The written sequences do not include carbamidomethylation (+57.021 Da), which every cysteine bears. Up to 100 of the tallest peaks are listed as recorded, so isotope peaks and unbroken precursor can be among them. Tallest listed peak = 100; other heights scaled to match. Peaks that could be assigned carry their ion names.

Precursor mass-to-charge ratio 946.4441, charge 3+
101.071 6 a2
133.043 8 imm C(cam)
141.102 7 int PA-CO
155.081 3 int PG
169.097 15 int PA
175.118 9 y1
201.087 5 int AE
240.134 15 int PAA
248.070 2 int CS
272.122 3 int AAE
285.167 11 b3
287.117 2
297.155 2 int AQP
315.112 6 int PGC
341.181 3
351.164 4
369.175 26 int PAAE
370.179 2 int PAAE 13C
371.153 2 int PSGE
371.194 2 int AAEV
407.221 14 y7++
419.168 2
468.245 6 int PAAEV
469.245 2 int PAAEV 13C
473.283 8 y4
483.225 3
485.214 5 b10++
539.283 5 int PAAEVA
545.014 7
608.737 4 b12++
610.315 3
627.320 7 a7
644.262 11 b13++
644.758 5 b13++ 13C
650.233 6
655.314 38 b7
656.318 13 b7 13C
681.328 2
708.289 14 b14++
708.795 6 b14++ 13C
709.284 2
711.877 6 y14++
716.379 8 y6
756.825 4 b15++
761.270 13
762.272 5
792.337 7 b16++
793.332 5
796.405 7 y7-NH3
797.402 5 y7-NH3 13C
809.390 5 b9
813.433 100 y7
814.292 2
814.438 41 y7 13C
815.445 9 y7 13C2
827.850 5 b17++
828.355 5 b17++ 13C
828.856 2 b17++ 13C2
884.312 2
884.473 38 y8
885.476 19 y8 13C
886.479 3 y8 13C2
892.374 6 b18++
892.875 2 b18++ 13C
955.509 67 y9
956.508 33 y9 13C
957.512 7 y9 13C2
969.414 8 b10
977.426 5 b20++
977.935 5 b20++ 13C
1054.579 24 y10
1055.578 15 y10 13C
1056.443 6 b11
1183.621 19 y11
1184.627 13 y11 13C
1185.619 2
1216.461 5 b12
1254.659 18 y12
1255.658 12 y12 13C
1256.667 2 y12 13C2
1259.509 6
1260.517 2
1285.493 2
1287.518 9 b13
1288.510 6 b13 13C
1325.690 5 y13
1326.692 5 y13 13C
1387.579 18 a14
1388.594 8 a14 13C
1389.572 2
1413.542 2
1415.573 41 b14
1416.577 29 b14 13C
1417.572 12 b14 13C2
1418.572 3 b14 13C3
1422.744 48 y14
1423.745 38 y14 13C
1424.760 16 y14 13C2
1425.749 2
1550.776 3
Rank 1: GARPSGEPGCSCAQPAAEVAAPGWAQVR, secure, 99%
Calculated monoisotopic mass: 2836.3133 Da; Precursor error: -1.0 ppm; Share of listed intensity explained: 92%; Backbone bonds with an ion: 18 of 27; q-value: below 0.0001; Protein's organism: Homo sapiens; Observed mass: 2836.310 Da; Residues whose order the peaks leave open: G1-R3, P4-E7, P8-G9, G23-W24, A25-V27

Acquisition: Species: Homo sapiens. Sample conditions: strain: HepG2; material: cells; genotype: FLAG-tagged Fam20C overexpression; extract: anti-FLAG immunoprecipitation, in-gel digest. The protease here was trypsin. These are HCD spectra acquired on Q Exactive.